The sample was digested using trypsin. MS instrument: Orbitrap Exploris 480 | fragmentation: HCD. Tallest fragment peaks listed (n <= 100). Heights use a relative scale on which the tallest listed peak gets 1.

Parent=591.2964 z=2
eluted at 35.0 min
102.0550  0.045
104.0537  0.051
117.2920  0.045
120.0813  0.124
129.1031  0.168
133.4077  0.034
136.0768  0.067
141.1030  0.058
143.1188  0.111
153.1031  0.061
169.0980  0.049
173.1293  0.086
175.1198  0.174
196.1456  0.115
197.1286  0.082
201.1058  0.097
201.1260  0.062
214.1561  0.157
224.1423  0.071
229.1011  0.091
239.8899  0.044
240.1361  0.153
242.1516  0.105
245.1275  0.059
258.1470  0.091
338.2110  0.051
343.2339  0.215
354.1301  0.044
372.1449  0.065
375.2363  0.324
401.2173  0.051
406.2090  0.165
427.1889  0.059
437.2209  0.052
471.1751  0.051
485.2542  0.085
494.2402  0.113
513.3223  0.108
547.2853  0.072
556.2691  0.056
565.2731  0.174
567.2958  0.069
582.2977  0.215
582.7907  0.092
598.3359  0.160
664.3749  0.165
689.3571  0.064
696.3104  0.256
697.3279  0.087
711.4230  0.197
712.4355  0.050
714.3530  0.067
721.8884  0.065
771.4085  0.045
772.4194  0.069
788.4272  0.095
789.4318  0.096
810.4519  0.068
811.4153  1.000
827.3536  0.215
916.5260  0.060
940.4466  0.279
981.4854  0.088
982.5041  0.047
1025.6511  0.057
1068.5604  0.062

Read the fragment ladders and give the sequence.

Since the precursor at m/z 591.2964 has charge 2+, its neutral mass is 1180.578 Da.

From the C-terminus, the y series, with water plus one proton (19.018) as its origin:
y1 175.1198: +156.1020 = R
y3 437.2209: +262.1011 = a gap that may be D + F (this step gives no order)
y4 494.2402: +57.0193 = G
y5 565.2731: +71.0329 = A
y6 696.3104: +131.0373 = M
y7 827.3536: +131.0432 = M
y8 940.4466: +113.0930 = L/I
MH+ minus the last y ion: 241.14 = a gap that may be L/I + Q (this step gives no order)

The steps fix <241.14>LMMAG<262.1011>R, where a mass stands for residues that they leave open. L is written for L/I.

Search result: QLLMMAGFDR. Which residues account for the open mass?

The gap of 241.14 is QL, calculated 241.143.
The gap of 262.1011 is FD, calculated 262.095.
Calculated mass 1180.573 Da; observed 1180.578 Da.

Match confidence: 99%
Fragment annotation: 940.4466 (y8), 696.3104 (y6), 582.2977 (parent-H2O^2), 827.3536 (y7), 565.2731 (y5), 175.1198 (y1), 214.1561 (a2), 120.0813 (imm F), 494.2402 (y4), 242.1516 (b2), 582.7907 (parent-NH3^2), 224.1423 (b2-H2O), 437.2209 (y3), 338.2110 (b3-NH3), 104.0537 (imm M)
Probable co-eluting peptide: LSGIPFSFSAR (2+), giving 201.1260 (b2), 258.1470 (b3), 567.2958 (y5), 811.4153 (y7), 1068.5604 (y10)